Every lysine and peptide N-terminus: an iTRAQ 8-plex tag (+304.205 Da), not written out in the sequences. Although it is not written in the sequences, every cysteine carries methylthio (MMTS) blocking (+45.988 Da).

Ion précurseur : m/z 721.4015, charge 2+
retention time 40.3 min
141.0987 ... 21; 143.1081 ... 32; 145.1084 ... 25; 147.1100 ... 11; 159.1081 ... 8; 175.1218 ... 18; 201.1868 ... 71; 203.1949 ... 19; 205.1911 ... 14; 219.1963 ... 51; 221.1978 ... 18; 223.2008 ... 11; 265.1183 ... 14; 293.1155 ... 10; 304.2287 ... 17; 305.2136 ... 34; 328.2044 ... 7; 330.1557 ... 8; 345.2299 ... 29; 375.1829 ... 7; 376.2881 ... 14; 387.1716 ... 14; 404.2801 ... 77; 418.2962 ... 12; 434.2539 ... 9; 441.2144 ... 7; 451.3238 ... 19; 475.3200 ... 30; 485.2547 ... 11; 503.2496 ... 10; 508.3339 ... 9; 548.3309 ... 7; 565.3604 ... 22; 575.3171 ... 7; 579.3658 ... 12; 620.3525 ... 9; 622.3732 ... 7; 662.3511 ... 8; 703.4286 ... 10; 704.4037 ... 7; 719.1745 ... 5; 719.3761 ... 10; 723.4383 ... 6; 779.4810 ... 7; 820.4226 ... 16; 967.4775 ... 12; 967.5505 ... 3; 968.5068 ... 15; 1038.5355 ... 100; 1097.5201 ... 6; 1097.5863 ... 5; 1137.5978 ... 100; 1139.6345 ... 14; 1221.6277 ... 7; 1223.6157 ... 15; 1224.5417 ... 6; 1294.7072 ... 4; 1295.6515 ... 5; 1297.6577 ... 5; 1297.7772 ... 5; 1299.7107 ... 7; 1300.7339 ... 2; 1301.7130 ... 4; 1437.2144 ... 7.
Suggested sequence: VAFTGSTEIGR
Certainty: 99%
Precursor error: +0.3 ppm
Matched intensity: 34%
Bonds covered: 8 of 10
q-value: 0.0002
Protein match: Aldehyde dehydrogenase, mitochondrial (ALDH2, P05091)
Protein positions: 258-268
Species: Homo sapiens
Neutral mass: 1440.788 Da
Residues whose order the peaks leave open: T7-E8, I9-G10
Peak assignments:
  175.1218 y1+
  305.2136 whole tag
  328.2044 y3-NH3+
  345.2299 y3+
  376.2881 a1+
  404.2801 b1+
  475.3200 b2+
  575.3171 y5+
  662.3511 y6+
  719.3761 y7+
  723.4383 b4+
  820.4226 y8+
  967.4775 y9+
  1038.5355 y10+
  1097.5863 b8+

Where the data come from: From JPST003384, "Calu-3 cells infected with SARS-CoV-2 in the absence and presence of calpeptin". Sample origin: Homo sapiens. Enzymatic digestion was performed using trypsin. Which instrument? TripleTOF 5600.